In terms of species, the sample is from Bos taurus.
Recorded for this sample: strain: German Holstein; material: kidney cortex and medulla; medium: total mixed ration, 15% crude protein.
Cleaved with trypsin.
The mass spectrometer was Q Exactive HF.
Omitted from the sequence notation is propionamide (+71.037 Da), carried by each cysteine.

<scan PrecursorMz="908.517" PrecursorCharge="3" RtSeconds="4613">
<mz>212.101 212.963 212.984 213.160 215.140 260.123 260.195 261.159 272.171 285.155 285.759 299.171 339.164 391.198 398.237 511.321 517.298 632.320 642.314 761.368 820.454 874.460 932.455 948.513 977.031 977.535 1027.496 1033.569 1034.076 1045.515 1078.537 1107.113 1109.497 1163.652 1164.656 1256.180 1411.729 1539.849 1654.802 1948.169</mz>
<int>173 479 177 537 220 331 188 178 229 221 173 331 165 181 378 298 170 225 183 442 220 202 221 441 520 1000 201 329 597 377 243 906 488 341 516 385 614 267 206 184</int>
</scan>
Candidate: LVGQIFLGGSIVKGGPVQVLEDQELK 99%
PTMs: none
Molecular formula: C124H207N31O37
Monoisotopic mass: 2722.5269 Da
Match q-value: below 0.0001
Taxon: Bos taurus
Measured neutral mass: 2722.529 Da
Fragment assignments: y(19)²⁺ iso1 977.535, y(21)²⁺ 1107.113, y(13) 1411.729, y(20)²⁺ iso1 1034.076, b(2) 213.160, y(19)²⁺ 977.031, y(6) 761.368, y(18)²⁺ 948.513, y(24)²⁺ 1256.180, b(4) 398.237, y(22)²⁺ 1163.652, internal GQI 299.171, y(20)²⁺ 1033.569, b(5) 511.321, y(14) 1539.849, y(5) 632.320, internal VGQ 285.155, y(7) 874.460, y(2) 260.195, internal IF 261.159, internal GGP 212.101, y(4) 517.298